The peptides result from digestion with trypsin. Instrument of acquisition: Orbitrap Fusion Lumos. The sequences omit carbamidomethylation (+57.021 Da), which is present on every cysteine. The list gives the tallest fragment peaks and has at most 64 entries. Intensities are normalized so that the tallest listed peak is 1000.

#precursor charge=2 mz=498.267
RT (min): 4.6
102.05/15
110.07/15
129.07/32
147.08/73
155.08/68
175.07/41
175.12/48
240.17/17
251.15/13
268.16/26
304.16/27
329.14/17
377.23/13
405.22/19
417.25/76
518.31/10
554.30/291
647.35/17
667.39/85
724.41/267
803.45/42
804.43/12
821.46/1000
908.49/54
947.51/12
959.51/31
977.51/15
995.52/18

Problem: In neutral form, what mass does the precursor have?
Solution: 994.519 Da, calculated as (m/z − 1.00728) × 2.

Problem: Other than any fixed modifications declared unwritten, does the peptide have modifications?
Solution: Negative.

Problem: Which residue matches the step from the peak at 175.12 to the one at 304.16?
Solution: The residue mass of glutamate (E) is 129.04, which matches the gap of 129.04.

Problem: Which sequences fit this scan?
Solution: SSPGIHLER
Confidence: near certain

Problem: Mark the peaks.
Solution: 102.05 (immonium E), 110.07 (immonium H), 147.08 (a(2)), 155.08 (PG internal), 175.07 (b(2)), 175.12 (y(1)), 251.15 (IH internal), 268.16 (PGI internal), 304.16 (y(2)), 329.14 (b(4)), 405.22 (PGIH internal), 417.25 (y(3)), 518.31 (PGIHL internal), 554.30 (y(4)), 647.35 (PGIHLE internal), 667.39 (y(5)), 724.41 (y(6)), 803.45 (y(7)-H2O), 804.43 (y(7)-NH3), 821.46 (y(7)), 908.49 (y(8)), 995.52 (parent)

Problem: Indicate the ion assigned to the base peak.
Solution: m/z 821.46 is y(7): the last 7 residues (PGIHLER), charge 1+.

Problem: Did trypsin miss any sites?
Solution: None.

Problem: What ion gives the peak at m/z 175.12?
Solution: It is y(1) at m/z 175.12: the last residue (R), charge 1+.

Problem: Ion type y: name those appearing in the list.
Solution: y1, y2, y3, y4, y5, y6, y7 and y8.